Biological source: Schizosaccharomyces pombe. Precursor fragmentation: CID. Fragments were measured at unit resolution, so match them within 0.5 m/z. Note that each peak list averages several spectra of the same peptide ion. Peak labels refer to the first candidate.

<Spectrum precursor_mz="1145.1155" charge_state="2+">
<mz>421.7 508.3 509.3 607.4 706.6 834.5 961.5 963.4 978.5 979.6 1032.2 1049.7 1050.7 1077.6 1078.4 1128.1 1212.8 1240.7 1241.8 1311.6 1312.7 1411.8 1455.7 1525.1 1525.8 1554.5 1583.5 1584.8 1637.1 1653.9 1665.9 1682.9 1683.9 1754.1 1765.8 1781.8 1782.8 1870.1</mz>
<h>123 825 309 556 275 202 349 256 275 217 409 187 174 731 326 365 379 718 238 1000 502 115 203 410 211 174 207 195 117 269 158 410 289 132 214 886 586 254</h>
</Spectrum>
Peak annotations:
508.3 y_4
607.4 y_5
706.6 y_6
834.5 y_7
963.4 y_8
1077.6 y_9
1240.7 y_10
1311.6 y_11
1525.1 y_13
1653.9 y_14
978.5 b_10
1049.7 b_11
1212.8 b_12
1455.7 b_14
1682.9 b_16
1781.8 b_17
961.5 b_10-NH3
1665.9 b_16-NH3
509.3 y_4+i
979.6 b_10+i
1078.4 y_9+i
1241.8 y_10+i
1312.7 y_11+i
1683.9 b_16+i
1782.8 b_17+i
Top hit: GVAPIVVENVAYNEQVVSFVR (confidence 0.99)
Modified residues: none
Calculated monoisotopic mass: 2288.2165 Da
Share of listed intensity explained: 80%
Backbone bonds with an ion: 10 of 20
From protein: ER membrane protein complex subunit 6 (SPCC1020.11c, O59764)